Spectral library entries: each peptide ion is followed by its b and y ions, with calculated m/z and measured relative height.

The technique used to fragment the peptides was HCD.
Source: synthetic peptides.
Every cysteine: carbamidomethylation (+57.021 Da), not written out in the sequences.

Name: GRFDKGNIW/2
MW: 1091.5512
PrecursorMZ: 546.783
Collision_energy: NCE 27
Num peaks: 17
205.097 22 y1
214.130 4 b2
318.181 14 y2
331.174 1 b6++
361.198 2 b3
388.196 24 b7++
432.224 1 y3
444.738 100 b8++
476.225 17 b4
489.246 1 y4
604.320 13 b5
617.341 3 y5
661.342 8 b6
732.367 1 y6
775.385 25 b7
879.436 2 y7
888.469 15 b8

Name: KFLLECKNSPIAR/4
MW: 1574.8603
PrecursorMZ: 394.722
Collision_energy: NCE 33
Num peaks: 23
175.119 37 y1
228.650 12 y4++
246.156 100 y2
272.166 1 y5++
276.171 6 b2
345.188 1 b8+++
359.240 45 y3
374.199 1 b9+++
389.255 25 b3
393.235 1 y7++
456.293 23 y4
460.257 1 b7++
473.250 4 y8++
502.339 13 b4
517.279 4 b8++
543.325 6 y5
560.795 9 b9++
631.381 5 b5
657.368 12 y6
785.463 2 y7
791.412 4 b6
919.507 4 b7
945.493 1 y8

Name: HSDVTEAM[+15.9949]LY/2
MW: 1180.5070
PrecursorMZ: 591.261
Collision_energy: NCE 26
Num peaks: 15
182.081 38 y1
225.098 2 b2
295.165 41 y2
335.146 3 b6++
370.664 32 b7++
439.194 6 b4
442.201 5 y3
444.182 52 b8++
500.724 3 b9++
513.238 2 y4
540.241 6 b5
669.284 19 b6
740.321 40 b7
887.356 100 b8
1000.440 23 b9

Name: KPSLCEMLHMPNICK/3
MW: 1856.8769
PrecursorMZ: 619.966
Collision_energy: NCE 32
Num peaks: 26
147.113 32 y1
157.097 8 b3++
226.155 11 b2
307.143 40 y2
420.228 9 y3
450.215 8 y7++
534.270 8 y4
548.768 39 b9++
572.277 10 y9++
614.288 45 b10++
631.323 100 y5
715.344 16 b6
716.814 15 y11++
719.836 17 b12++
762.364 44 y6
773.356 13 y12++
776.378 21 b13++
816.872 22 y13++
846.385 13 b7
856.393 8 b14++
865.398 47 y14++
899.423 21 y7
959.469 39 b8
1012.507 9 y8
1096.528 7 b9
1227.568 12 b10

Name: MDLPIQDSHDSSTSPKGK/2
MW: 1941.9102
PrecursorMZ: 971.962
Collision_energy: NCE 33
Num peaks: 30
147.113 5 y1
204.134 21 y2
247.075 55 b2
332.229 11 y3
360.159 22 b3
429.282 50 y4
457.212 18 b4
516.314 17 y5
522.259 3 y10++
570.296 5 b5
617.362 8 y6
623.289 4 y12++
687.318 17 y13++
698.354 3 b6
704.394 8 y7
743.860 15 y14++
791.426 30 y8
792.387 100 y15++
848.929 32 y16++
898.910 4 b17++
906.442 25 y17++
906.453 25 y9
1043.512 19 y10
1130.544 31 y11
1152.499 7 b10
1245.571 34 y12
1373.629 23 y13
1427.611 3 b13
1486.713 10 y14
1583.766 25 y15

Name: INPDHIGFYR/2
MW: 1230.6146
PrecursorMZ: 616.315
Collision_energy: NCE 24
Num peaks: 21
175.119 1 y1
228.134 15 b2
325.187 1 b3
338.182 1 y2
396.711 5 y6++
440.214 1 b4
454.225 1 y7++
485.251 1 y3
502.751 100 y8++
542.272 8 y4
559.773 21 y9++
577.273 2 b5
655.356 5 y5
690.357 3 b6
747.378 1 b7
792.415 6 y6
894.447 1 b8
907.442 2 y7
1004.495 28 y8
1057.510 1 b9
1118.538 1 y9

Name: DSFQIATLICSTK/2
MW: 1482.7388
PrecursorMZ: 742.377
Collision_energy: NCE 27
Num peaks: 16
147.113 2 y1
248.160 1 y2
335.193 4 y3
350.135 9 b3
478.193 31 b4
495.223 17 y4
567.813 2 y10++
591.277 15 b5
608.307 17 y5
662.314 4 b6
721.391 15 y6
822.439 37 y7
876.446 2 b8
893.476 100 y8
1006.560 48 y9
1134.619 12 y10

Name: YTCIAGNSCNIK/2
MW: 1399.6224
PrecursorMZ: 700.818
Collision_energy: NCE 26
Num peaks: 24
147.113 5 y1
260.197 2 y2
265.118 13 b2
374.240 3 y3
425.149 30 b3
432.206 1 y8++
488.748 1 y9++
534.270 4 y4
538.233 9 b4
568.763 24 y10++
609.270 6 b5
619.287 5 y11++
621.302 10 y5
666.292 1 b6
735.345 9 y6
780.334 1 b7
792.367 66 y7
863.404 100 y8
867.367 1 b8
976.488 29 y9
1136.519 23 y10
1141.440 1 b10
1237.566 2 y11
1254.524 1 b11

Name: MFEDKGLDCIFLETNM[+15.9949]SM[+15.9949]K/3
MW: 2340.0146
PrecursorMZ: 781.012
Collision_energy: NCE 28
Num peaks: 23
147.113 16 y1
279.116 17 b2
294.148 5 y2
372.157 5 y6++
381.180 12 y3
493.220 14 y8++
523.186 4 b4
528.216 10 y4
548.726 36 b9++
566.754 12 y9++
605.268 21 b10++
642.259 19 y5
678.802 13 b11++
743.306 66 y6
821.386 5 b7
872.349 100 y7
985.433 71 y8
1031.960 12 y17++
1096.444 46 b9
1105.494 4 y18++
1132.501 50 y9
1209.528 51 b10
1356.596 27 b11

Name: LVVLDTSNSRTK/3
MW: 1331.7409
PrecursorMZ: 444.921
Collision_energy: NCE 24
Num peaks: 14
147.113 1 y1
213.160 19 b2
312.228 2 b3
397.212 5 y7++
454.725 11 y8++
511.267 24 y9++
560.801 100 y10++
605.337 2 y5
610.336 17 y11++
641.387 6 b6
692.369 4 y6
793.416 3 y7
908.443 8 y8
1021.527 1 y9

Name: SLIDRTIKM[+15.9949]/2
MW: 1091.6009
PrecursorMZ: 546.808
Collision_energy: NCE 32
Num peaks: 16
166.053 100 y1
201.123 22 b2
294.148 18 y2
314.207 1 b3
332.694 2 y5++
407.232 2 y3
429.234 2 b4
446.750 17 y7++
503.292 10 y8++
585.336 4 b5
664.381 7 y5
686.383 9 b6
779.408 25 y6
799.467 32 b7
892.492 42 y7
927.562 33 b8